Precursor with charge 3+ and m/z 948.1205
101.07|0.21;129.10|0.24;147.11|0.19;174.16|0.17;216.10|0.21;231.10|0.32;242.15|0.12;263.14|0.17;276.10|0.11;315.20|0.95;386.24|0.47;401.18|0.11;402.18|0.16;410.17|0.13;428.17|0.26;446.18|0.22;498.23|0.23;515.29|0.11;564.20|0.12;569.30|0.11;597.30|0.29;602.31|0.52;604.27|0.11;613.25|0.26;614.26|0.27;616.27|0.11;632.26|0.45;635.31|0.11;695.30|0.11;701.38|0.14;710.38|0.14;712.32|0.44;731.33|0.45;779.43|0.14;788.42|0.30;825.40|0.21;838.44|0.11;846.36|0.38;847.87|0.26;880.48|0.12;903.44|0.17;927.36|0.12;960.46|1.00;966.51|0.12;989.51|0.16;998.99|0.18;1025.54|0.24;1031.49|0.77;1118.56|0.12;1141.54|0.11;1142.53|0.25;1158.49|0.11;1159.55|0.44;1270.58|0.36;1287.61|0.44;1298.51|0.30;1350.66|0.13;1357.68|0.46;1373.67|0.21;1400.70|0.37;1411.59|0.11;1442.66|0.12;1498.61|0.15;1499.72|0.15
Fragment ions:
ion	m/z
y1+	147.11
y3+	315.20
y4+	386.24
y6+	602.31
y7+	701.38
y8+	788.42
y9+	903.44
y10+	960.46
y11+	1031.49
y12+	1159.55
y13+	1287.61
y14+	1400.70
y20++	998.99
b2+	231.10
b4+	446.18
b5+	632.26
b6+	731.33
b7+	846.36
b10+	1158.49
b13+	1442.66
y1-H2O+	129.10
y12-H2O+	1141.54
y12-NH3+	1142.53
y13-NH3+	1270.58
y13-H2O++	635.31
b4-H2O+	428.17
b5-H2O+	614.26
a5+	604.27
SQ internal	216.10
IQ internal	242.15
WVD internal	401.18
SQW internal	402.18
WVDP internal	498.23
PSQGQV internal	597.30
Q immonium	101.07
Best candidate: TESQWVDPSQGQVIQQAGDSVSEAPAK (0.99)
Share of listed intensity explained: 68%
Cleavages seen: 18 of 26
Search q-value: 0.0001
Organism: Vibrio cholerae
Neutral mass: 2841.340 Da

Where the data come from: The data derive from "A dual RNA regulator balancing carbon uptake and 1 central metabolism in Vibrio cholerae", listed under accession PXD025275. Source organism: Vibrio cholerae O1 biovar El Tor str. N16961. Experimental condition: material: cell lysate immunoprecipitate; genotype: wild type with SPA-tagged vcdP over-expression plasmid; treatment: anti-FLAG pull-down; medium: LB; time: mid-log phase. The protein sample was treated with trypsin for digestion. Which instrument and fragmentation? Q Exactive Plus and HCD.